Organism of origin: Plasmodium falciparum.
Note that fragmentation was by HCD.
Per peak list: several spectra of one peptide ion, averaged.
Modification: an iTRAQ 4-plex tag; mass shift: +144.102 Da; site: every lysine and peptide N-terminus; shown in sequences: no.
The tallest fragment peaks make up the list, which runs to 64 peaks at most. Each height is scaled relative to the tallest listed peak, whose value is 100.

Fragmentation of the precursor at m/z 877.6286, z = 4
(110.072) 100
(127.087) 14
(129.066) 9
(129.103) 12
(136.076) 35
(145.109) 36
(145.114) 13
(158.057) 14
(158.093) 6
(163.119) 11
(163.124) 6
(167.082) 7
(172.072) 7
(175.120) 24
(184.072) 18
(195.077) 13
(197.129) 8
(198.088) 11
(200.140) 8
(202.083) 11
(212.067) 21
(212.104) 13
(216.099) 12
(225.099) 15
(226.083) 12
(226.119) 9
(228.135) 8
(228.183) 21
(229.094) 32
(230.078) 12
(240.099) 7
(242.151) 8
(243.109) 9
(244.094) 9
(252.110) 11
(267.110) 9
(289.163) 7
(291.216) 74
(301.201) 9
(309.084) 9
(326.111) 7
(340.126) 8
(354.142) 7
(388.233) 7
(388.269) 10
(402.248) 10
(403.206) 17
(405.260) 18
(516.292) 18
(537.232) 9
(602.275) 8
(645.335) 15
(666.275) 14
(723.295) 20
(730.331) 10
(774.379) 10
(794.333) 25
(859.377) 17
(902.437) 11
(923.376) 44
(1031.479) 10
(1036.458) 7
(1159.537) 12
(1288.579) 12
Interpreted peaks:
m/z 110.072: H immonium
m/z 145.109: tag ion
m/z 158.093: y1-17
m/z 175.120: y1
m/z 229.094: int GGN
m/z 243.109: int QGG
m/z 289.163: y2
m/z 340.126: int DSH
m/z 354.142: int SHE
m/z 403.206: y3
m/z 516.292: y4
m/z 537.232: b3
m/z 602.275: b4-64
m/z 645.335: y5
m/z 666.275: b4
m/z 723.295: b5
m/z 730.331: b6-64
m/z 774.379: y6
m/z 794.333: b6
m/z 859.377: b7-64
m/z 902.437: y7
m/z 923.376: b7
m/z 1031.479: y8
m/z 1036.458: b8
m/z 1159.537: y9
m/z 1288.579: y10
Candidate peptides:
#1 MM[Oxidation]NEGAEIQM[Oxidation]NQGGNVDSHEQEQEEINNR (50%)
#2 M[Oxidation]MNEGAEIQM[Oxidation]NQGGNVDSHEQEQEEINNR (45%)
Same sequence; the site is what is uncertain.